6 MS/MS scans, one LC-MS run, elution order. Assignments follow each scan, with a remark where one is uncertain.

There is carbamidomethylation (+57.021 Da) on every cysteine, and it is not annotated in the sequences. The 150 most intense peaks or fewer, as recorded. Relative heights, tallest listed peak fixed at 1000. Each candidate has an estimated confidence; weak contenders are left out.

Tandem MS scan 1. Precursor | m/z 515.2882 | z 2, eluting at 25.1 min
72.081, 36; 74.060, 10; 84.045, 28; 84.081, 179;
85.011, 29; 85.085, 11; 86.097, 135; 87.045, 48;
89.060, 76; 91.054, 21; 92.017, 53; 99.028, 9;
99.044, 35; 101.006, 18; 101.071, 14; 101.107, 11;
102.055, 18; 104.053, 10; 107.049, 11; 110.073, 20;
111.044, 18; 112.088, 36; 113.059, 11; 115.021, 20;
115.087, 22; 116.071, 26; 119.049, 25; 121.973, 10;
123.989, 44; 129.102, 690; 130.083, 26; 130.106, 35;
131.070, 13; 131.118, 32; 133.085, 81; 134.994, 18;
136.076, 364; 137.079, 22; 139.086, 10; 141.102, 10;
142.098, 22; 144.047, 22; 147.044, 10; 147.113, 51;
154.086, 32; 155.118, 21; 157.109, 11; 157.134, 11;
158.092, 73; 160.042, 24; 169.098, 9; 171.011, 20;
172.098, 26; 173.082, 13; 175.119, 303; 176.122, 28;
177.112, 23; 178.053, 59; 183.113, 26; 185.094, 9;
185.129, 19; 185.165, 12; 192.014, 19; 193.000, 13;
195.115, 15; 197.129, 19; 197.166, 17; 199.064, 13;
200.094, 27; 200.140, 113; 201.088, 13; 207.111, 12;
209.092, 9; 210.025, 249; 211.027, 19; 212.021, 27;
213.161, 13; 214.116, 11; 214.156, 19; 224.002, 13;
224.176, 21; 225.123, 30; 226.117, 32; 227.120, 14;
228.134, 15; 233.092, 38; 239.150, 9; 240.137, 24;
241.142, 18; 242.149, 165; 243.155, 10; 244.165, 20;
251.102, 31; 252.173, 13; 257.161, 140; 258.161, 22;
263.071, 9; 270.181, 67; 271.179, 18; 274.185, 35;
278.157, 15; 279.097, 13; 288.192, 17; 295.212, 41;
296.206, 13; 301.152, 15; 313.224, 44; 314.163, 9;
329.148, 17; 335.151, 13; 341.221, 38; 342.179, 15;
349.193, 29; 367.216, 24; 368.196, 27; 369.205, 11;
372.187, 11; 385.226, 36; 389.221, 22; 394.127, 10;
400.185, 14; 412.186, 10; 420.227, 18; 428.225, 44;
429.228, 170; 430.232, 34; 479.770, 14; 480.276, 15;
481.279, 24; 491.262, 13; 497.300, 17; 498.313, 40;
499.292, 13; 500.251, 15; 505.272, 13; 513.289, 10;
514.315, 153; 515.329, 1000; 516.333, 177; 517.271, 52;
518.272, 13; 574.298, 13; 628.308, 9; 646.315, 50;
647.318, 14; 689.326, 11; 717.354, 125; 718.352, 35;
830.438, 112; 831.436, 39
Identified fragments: 175.119: y1 +R; 517.271: y4 +QAE[Methyl]; 646.315: y5 +E; 717.354: y6 +A; 830.438: y7 +L; 479.770: y8^2+ +K; 200.140: b2 +AK; 313.224: b3 +L; 157.109: y1-H2O; 158.092: y1-NH3; 301.152: y2-NH3; 372.187: y3-NH3; 500.251: y4-NH3; 628.308: y5-H2O; 183.113: b2-NH3; 295.212: b3-H2O; 329.148: internal AEQ; 400.185: internal AEQA; 84.045: E-H2O immonium; 84.081: K-NH3 immonium; 86.097: L/I immonium; 101.071: Q immonium; 101.107: K immonium; 102.055: E immonium; 112.088: R-NH3 immonium; 85.085: K-NH3 immonium iso1; 176.122: y1 iso1; 480.276: y8^2+ iso1; 518.272: y4 iso1; 647.318: y5 iso1; 718.352: y6 iso1; 831.436: y7 iso1
Interpretation: AKLAEQAE[Methyl]R
Match confidence: probable
Formula: C43H76N14O15
Matched intensity: 23%
Residues the ladder does not order: Q6-E8

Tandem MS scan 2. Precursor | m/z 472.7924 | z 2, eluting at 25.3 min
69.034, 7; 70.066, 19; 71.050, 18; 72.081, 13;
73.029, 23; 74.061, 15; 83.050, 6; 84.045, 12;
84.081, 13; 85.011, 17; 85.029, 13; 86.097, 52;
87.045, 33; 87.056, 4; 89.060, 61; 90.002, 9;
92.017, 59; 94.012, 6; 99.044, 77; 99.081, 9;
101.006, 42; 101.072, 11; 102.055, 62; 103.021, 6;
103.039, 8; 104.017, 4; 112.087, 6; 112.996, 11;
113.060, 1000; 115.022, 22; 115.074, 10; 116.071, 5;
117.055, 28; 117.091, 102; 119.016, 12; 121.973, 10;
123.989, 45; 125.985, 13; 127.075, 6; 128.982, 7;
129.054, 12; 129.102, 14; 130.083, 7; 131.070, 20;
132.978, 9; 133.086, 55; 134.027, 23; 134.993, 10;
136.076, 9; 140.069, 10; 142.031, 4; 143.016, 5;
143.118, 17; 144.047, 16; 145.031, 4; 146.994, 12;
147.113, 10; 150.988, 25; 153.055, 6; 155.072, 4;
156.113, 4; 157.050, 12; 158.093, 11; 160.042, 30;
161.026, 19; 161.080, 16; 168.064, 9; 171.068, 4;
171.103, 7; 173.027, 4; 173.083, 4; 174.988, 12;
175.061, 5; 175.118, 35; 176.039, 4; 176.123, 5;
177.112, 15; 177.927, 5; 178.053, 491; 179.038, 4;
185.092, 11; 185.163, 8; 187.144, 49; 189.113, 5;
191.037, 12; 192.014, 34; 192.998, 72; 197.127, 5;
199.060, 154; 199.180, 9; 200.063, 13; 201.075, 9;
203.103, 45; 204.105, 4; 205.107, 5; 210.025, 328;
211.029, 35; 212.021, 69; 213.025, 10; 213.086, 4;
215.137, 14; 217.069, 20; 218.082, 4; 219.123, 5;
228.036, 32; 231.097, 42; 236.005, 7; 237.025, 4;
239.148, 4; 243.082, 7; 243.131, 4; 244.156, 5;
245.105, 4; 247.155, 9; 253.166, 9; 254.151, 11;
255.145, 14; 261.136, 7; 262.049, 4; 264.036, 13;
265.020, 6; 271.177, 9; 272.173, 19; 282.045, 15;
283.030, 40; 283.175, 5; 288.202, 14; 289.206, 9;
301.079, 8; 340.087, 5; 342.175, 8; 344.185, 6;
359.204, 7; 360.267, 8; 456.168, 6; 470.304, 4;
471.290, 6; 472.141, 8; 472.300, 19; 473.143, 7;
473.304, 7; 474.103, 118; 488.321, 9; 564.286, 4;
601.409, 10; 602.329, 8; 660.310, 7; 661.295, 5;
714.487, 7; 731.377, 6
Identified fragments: no assignments
Interpretation: unknown

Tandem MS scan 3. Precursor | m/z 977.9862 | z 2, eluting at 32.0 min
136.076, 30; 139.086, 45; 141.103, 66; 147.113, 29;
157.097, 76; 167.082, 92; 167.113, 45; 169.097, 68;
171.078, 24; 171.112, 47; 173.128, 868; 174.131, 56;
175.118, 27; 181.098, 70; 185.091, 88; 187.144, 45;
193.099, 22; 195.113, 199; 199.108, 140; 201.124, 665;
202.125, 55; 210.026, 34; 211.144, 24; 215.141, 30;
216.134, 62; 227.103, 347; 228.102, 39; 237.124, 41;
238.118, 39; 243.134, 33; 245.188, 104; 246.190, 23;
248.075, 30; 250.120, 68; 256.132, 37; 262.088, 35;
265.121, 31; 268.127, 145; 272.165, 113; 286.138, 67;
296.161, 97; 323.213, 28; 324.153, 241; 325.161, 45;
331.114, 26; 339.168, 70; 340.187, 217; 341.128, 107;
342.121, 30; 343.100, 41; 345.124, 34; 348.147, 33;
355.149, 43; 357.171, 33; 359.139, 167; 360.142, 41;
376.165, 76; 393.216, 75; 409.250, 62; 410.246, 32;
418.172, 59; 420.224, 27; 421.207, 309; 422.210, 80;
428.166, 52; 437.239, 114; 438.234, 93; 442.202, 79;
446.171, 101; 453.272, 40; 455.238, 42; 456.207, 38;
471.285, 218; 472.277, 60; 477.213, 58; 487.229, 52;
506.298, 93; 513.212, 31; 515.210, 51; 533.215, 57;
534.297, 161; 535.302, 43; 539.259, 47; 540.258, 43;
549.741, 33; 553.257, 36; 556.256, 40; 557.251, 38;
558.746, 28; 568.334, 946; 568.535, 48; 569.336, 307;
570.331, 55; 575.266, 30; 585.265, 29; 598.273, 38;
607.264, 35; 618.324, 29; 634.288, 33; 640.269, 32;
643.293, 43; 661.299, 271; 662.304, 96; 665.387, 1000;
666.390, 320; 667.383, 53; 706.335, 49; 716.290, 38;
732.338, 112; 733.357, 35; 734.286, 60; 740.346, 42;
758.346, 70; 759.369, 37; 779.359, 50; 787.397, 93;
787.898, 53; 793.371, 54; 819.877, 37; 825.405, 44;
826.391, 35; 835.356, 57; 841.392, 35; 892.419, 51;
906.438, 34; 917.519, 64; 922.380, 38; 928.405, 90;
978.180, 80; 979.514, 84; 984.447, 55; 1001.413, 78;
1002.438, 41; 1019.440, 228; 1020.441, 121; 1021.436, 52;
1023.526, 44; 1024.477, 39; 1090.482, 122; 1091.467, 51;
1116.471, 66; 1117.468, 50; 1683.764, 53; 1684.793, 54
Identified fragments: 245.188: y2 +LL; 471.285: y4 +PE; 568.334: y5 +P; 665.387: y6 +P; 825.405: y7 +C; 1023.526: y9 +PT; 201.124: b2 +TV; 272.165: b3 +A; 453.272: y4-H2O; 438.234: b5-H2O; 173.128: a2; 238.118: internal APS-H2O; 256.132: internal APS; 286.138: internal PST; 340.187: internal PEL; 341.128: internal PTC-H2O; 359.139: internal PTC; 376.165: internal CSK; 421.207: internal PPPE; 437.239: internal PPEL; 446.171: internal PSTC; 477.213: internal TCSK; 534.297: internal PPPEL; 661.299: internal PSTCSK; 174.131: a2 iso1; 202.125: b2 iso1; 246.190: y2 iso1; 360.142: internal PTC iso1; 422.210: internal PPPE iso1; 535.302: internal PPPEL iso1; 569.336: y5 iso1; 662.304: internal PSTCSK iso1; 666.390: y6 iso1
Interpretation: TVAPSTCSKPTCPPPELL
Match confidence: likely

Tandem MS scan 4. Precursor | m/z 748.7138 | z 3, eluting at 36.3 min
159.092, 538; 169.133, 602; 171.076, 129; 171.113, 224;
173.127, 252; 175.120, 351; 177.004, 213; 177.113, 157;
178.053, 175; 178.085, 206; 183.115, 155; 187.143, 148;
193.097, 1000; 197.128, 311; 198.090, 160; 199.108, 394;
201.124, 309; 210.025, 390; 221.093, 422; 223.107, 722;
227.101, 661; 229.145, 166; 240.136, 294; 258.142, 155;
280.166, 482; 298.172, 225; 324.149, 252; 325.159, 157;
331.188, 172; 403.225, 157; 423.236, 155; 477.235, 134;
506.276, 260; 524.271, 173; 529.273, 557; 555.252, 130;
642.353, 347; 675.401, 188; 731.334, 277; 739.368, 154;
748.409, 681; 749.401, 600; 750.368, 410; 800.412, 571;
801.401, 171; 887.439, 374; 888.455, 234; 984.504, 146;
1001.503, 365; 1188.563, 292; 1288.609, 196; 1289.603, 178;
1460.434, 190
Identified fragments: 175.120: y1 +R; 529.273: y5; 642.353: y6 +L; 800.412: y8 +GT; 1001.503: y10 +NS; 1288.609: y12 +TW; 221.093: b2 +GY; 193.097: a2; 524.271: internal PEPVT; 159.092: W immonium; 1289.603: y12 iso1
Interpretation: GYLPEPVTVTWNSGTLTN[Ammonia-loss]GVR
Match confidence: unlikely

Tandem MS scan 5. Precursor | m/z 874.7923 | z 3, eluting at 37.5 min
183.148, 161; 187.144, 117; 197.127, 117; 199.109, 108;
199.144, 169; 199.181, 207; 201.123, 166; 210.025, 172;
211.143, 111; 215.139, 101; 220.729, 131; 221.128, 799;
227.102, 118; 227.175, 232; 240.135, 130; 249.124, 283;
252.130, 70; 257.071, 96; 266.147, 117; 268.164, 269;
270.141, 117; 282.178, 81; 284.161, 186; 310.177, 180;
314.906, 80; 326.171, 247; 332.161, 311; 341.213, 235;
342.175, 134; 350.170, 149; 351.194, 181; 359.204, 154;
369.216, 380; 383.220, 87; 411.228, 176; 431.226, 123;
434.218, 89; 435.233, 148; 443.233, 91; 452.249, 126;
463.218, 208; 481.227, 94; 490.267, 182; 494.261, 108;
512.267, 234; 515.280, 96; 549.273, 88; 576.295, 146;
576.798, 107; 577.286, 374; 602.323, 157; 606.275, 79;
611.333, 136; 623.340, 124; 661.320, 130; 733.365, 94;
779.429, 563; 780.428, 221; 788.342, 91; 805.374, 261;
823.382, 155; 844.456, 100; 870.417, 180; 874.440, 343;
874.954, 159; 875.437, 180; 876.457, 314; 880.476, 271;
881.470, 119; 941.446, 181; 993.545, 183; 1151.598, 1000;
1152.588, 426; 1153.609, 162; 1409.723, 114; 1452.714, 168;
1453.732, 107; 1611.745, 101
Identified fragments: no assignments
Interpretation: none found

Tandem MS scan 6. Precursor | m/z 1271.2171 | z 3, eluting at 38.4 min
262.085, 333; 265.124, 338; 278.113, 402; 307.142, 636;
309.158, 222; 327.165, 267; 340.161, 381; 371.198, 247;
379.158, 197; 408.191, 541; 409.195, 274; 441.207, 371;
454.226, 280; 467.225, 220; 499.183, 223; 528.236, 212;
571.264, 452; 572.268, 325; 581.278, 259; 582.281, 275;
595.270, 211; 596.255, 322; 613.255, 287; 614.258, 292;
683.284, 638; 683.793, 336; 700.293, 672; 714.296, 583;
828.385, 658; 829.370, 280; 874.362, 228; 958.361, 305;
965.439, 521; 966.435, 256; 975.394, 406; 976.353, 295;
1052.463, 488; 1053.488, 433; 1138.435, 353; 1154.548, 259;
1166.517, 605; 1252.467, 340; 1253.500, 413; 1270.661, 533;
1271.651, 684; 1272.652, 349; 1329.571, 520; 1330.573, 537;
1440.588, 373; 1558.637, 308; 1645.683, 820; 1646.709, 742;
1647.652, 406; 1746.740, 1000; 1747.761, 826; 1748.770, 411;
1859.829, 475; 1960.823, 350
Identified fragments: 408.191: y7^2+; 1053.488: y19^2+; 571.264: b5; 828.385: b7 +QE; 596.255: b10^2+ +FDT; 1746.740: b30^2+; 614.258: y11-NH3^2+; 1960.823: y17-NH3; 572.268: b5 iso1
Interpretation: MADPRQEFDTMEDHAGDYTLLQDQEGDMDHGLK as its M+3 isotope
Match confidence: possible

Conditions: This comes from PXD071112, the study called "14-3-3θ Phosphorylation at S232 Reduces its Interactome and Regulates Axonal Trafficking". The sample originates from Mus musculus. Peptides were generated by digestion with trypsin. Instrument used: LTQ Orbitrap Velos. Fragmentation used: HCD.